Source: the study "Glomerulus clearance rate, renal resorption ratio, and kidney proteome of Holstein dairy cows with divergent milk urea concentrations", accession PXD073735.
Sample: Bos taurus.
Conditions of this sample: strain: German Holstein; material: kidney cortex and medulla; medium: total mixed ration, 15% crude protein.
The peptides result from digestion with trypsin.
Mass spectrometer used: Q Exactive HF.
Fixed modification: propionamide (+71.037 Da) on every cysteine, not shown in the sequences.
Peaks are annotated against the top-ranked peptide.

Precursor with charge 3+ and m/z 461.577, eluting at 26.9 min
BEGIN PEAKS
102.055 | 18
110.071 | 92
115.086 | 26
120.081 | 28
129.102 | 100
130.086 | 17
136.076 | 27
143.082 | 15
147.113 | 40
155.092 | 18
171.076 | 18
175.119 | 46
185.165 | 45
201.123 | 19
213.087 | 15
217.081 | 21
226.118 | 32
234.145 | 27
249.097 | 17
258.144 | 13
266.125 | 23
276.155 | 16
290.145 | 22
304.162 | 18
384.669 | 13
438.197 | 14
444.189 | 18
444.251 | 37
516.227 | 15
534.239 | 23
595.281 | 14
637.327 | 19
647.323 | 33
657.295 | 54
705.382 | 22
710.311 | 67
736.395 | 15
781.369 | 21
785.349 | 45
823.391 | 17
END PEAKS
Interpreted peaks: imm(E) 102.055 | y1-18 129.102 | y1-17 130.086 | y1 147.113 | y2-18 258.144 | y2 276.155 | y4-18 516.227 | y4 534.239 | b6 637.327 | y5 647.323 | b7 736.395
Likeliest peptide: AKPQPDVLEEEK
Confidence: probable, 90%
Monoisotopic mass: 1381.7089 Da
Bond coverage: 5 of 11
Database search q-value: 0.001
Order not fixed by the main ion series: A1-D6